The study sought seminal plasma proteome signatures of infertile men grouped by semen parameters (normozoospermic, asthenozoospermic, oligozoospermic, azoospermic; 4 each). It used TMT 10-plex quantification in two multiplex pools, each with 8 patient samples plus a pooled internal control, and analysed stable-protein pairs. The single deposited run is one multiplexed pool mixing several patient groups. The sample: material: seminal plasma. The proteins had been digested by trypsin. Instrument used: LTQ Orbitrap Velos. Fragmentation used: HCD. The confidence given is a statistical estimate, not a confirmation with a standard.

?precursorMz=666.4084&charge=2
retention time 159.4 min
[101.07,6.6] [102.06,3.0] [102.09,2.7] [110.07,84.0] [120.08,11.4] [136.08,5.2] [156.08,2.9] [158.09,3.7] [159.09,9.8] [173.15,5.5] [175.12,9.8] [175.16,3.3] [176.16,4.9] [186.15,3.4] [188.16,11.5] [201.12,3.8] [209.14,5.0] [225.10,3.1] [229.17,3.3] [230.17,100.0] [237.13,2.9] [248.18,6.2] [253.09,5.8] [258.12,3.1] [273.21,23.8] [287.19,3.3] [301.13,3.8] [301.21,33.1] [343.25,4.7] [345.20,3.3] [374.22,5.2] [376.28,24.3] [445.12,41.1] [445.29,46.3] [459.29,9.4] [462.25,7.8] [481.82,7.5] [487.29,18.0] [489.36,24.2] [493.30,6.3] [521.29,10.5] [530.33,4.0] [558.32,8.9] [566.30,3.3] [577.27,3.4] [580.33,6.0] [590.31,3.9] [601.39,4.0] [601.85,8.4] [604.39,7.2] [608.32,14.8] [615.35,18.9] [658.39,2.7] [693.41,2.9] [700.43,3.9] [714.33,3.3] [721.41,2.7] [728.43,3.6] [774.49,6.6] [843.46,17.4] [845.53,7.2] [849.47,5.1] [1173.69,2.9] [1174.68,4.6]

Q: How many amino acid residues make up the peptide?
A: Residues: 8.

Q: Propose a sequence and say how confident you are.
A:
#1 [TMT6plex]-AWAGIDLK[TMT6plex] [almost certain, 99%]

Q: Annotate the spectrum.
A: 159.09 is immonium W, 230.17 is cleaved tag, 273.21 is a1, 301.21 is b1, 376.28 is y1, 459.29 is a2, 487.29 is b2, 489.36 is y2, 530.33 is a3, 558.32 is b3, 604.39 is y3, 615.35 is b4, 700.43 is a5, 728.43 is b5, 774.49 is y5, 843.46 is b6, 845.53 is y6

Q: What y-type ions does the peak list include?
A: y1, y2, y3, y5 and y6.

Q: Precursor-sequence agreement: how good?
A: The expected m/z is 666.4080, making the error +0.6 ppm.

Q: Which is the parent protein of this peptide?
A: Kunitz-type protease inhibitor 1 (SPINT1, O43278), residues 165 to 172.

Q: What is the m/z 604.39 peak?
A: m/z 604.39 = y3; the last 3 residues (DLK), charge 1+.